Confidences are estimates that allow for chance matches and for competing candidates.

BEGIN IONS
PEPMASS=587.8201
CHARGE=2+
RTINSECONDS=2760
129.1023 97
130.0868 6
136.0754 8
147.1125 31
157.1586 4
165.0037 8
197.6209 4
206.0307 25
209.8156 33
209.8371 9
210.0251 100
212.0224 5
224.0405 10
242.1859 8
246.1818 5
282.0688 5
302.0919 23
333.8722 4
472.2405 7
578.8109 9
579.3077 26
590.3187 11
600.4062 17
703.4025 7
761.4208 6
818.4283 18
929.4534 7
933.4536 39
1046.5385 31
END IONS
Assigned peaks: 147.11: y1; 246.18: y2; 590.32: y5; 703.40: y6; 818.43: y7; 933.45: y8; 1046.54: y9; 242.19: b2; 472.24: b4; 929.45: b8; 129.10: y1-H2O; 130.09: y1-NH3; 578.81: prec-H2O 2+; 579.31: prec-NH3 2+
Best match: KLDDLTENVK
Assignment confidence: very high
Calculated monoisotopic mass: 1173.6241 Da | Bonds covered: 7 of 9 | Organism: Liquorilactobacillus hordei | Order taken from the database: T6-N8

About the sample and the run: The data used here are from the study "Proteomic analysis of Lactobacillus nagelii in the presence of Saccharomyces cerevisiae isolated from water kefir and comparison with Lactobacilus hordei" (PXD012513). Cultures TCA-precipitated, acetone washed, urea lysis with glass-bead disruption, DTT reduction, chloroacetamide alkylation, trypsin digestion, C18 desalting; nanoLC C18 120 min gradient on Q Exactive HF, data-dependent HCD, label-free. Experimental condition: organism: Liquorilactobacillus hordei; strain: TMW 1.1822; material: whole culture cells; treatment: none (single culture); time: 10 hour; medium: water kefir medium. The sample was digested using trypsin. Fragment spectra were generated by HCD and measured on Q Exactive HF.